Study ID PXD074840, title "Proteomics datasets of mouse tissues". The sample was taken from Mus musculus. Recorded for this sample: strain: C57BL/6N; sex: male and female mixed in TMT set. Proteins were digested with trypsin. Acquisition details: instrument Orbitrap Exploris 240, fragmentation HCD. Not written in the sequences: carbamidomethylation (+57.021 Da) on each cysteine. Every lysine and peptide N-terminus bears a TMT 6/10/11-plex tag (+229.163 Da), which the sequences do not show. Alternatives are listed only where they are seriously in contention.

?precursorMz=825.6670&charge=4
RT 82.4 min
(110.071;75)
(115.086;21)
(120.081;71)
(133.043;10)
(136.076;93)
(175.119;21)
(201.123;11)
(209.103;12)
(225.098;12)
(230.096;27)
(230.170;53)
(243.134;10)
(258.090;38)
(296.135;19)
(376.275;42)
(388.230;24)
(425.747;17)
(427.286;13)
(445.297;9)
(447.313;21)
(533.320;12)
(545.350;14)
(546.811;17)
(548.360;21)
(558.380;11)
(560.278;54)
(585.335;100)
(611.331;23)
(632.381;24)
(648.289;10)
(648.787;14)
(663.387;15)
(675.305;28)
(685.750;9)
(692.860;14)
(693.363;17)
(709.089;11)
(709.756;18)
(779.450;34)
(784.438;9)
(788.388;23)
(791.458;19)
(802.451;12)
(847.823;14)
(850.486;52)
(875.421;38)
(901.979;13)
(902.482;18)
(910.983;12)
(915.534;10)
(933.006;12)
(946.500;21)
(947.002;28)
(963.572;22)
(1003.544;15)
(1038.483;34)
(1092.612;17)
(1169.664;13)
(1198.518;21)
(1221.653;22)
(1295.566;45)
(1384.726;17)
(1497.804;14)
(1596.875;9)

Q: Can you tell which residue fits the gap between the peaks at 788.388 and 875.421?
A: With a residue mass of 87.032, serine (S) matches the gap of 87.033.

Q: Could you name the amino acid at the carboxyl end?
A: R, that is, arginine.

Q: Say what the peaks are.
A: 175.119 y1 | 388.230 y3 | 560.278 y5 | 675.305 y6 | 788.388 y7 | 875.421 y8 | 1038.483 y9 | 1198.518 y10 | 1295.566 y11 | 648.289 y11^2+ | 545.350 b3 | 632.381 b4 | 779.450 b5 | 850.486 b6 | 963.572 b7 | 1092.612 b8 | 1221.653 b9 | 1384.726 b10 | 1497.804 b11 | 1596.875 b12 | 910.983 b14^2+ | 946.500 b15^2+ | 901.979 b14-H2O^2+ | 201.123 int(IS) | 209.103 int(HA) | 225.098 int(SH) | 230.096 int(PC-CO) | 243.134 int(LE) | 258.090 int(PC) | 296.135 int(SHA) | 110.071 immonium H | 120.081 immonium F | 133.043 immonium C(cam) | 136.076 immonium Y | 230.170 tag ion | 648.787 y11^2+ isotope | 902.482 b14-H2O^2+ isotope | 947.002 b15^2+ isotope

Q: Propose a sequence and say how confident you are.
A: TTISFALEEYLVSHAIPCYSLDGDNVR
Confidence in the match: confident

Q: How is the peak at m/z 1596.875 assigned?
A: The ion b12 gives the peak at m/z 1596.875; it corresponds to the first 12 residues (TTISFALEEYLV), charge 1+.

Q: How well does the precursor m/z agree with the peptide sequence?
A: The error is +0.2 ppm, given a calculated m/z of 825.6668.

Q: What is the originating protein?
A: Bifunctional 3'-phosphoadenosine 5'-phosphosulfate synthase 2 (Papss2, O88428), residues 57 to 83; the same sequence is also encoded elsewhere (other genes: 1).